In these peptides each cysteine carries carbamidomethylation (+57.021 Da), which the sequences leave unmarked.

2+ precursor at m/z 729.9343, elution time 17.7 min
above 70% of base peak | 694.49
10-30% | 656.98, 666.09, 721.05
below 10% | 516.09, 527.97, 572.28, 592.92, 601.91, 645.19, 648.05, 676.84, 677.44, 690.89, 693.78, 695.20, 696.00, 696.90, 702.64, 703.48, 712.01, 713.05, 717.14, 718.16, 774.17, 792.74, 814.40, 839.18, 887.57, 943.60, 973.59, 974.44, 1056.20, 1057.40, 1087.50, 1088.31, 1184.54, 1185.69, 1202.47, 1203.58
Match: KKDLSLEEIQKK (high, 99%)
Mods: none; Error: +6.0 ppm; Explained intensity: 27%; Backbone bonds with an ion: 5 of 11; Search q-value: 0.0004; Precursor neutral mass: 1457.854 Da; Order not fixed by the main ion series: D3-L4, S5-E7, I9-K12
Identified fragments: 516.09 = y4, 601.91 = y10 2+, 656.98 = b11 2+ or y11-H2O 2+, 666.09 = y11 2+, 721.05 = precursor-H2O 2+, 814.40 = b7, 943.60 = b8, 974.44 = y8, 1202.47 = y10, 1203.58 = y10 isotope

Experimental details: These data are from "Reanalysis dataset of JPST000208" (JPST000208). The sample was prepared from Homo sapiens. Conditions of this sample: material: cultured cells; health: colorectal cancer; mixed cell lines: SW480 (non-metastatic) and SW620 (metastatic). Peptides were produced with trypsin as the protease. The measurements were made on LTQ Orbitrap Velos. Low-resolution MS/MS; allow 0.5 m/z on fragment masses.